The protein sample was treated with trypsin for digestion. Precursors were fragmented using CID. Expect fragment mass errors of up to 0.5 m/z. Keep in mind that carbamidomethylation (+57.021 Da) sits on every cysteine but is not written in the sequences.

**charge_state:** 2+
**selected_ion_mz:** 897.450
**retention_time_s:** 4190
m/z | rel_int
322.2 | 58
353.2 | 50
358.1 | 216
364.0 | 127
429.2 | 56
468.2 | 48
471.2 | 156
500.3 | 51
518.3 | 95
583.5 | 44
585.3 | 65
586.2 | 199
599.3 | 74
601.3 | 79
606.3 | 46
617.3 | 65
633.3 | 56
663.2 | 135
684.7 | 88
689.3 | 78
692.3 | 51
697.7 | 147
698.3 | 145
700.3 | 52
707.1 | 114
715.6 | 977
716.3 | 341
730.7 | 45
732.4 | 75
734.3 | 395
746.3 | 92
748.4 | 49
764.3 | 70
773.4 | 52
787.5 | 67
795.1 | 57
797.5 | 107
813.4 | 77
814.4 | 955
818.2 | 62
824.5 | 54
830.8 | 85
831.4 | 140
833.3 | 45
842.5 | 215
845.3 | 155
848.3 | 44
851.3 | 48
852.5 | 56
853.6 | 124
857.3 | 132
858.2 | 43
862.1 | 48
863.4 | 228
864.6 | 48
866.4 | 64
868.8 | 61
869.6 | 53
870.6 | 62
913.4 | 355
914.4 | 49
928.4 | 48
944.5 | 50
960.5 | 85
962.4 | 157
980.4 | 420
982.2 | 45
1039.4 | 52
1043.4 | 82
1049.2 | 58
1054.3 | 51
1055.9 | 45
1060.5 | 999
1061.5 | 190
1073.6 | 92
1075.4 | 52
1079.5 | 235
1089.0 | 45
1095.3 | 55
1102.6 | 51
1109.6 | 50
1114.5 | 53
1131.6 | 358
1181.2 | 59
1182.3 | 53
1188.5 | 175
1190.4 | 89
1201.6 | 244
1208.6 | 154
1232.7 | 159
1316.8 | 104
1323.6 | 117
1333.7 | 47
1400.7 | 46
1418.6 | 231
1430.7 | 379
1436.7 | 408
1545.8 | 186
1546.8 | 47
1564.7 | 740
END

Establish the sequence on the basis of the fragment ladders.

Precursor neutral mass is 1792.885 Da (m/z 897.450, charge state 2+).

We read the y series from the C-terminus, starting from water plus a proton (19.018):
y(n) 358.1: +339.1 = an unassigned stretch
y(n) 471.2: +113.1 = L/I
y(n) 586.2: +115.0 = D
y(n) 814.4: +228.2 = possibly D + L/I, or E + V, or M + P, or N + N
y(n) 913.4: +99.0 = V
y(n) 1060.5: +147.1 = F
y(n) 1131.6: +71.1 = A
y(n) 1232.7: +101.1 = T
y(n) 1333.7: +101.0 = T
y(n) 1430.7: +97.0 = P
y(n) 1545.8: +115.1 = D
Final y -> MH+: 248.1 = possibly F + T, or M(+15.99) + T

b ladder from the N-terminus, baseline proton = 1.007:
b(n) 364.0: +363.0 = an unassigned stretch
b(n) 663.2: +299.2 = possibly L/I + W
b(n) 734.3: +71.1 = A
b(n) 980.4: +246.1 = possibly D + M, or F + V, or M(+15.99) + V
b(n) 1079.5: +99.1 = V
b(n) 1208.6: +129.1 = E
b(n) 1323.6: +115.0 = D
b(n) 1436.7: +113.1 = L/I
b(n) 1564.7: +128.0 = K/Q
From: last b ion; to: whole peptide (MH+ - H2O); difference: 211.2 = possibly N + P

From these steps alone: (248.1 Da)DPTTAFVVEDL(K/Q)(211.2 Da). L is written for L/I.

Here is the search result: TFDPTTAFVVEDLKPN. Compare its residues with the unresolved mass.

248.1 = TF (calculated 248.116)
211.2 = PN (calculated 211.096)
Its calculated mass is 1792.888 Da, and the precursor gives 1792.885.

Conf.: high
Fragment annotation: 358.1: y3, 471.2: y4, 586.2: y5, 814.4: y7, 913.4: y8, 1060.5: y9, 1131.6: y10, 1232.7: y11, 1333.7: y12, 1430.7: y13, 1545.8: y14, 773.4: y14(2+), 364.0: b3, 663.2: b6, 734.3: b7, 980.4: b9, 1079.5: b10, 1208.6: b11, 1323.6: b12, 1436.7: b13, 1564.7: b14, 831.4: b15(2+), 698.3: y6-NH3, 797.5: y7-NH3, 1043.4: y9-NH3, 1114.5: y10-NH3, 716.3: b7-H2O, 863.4: b8-H2O, 962.4: b9-H2O, 1418.6: b13-H2O, 914.4: y8 iso1, 1061.5: y9 iso1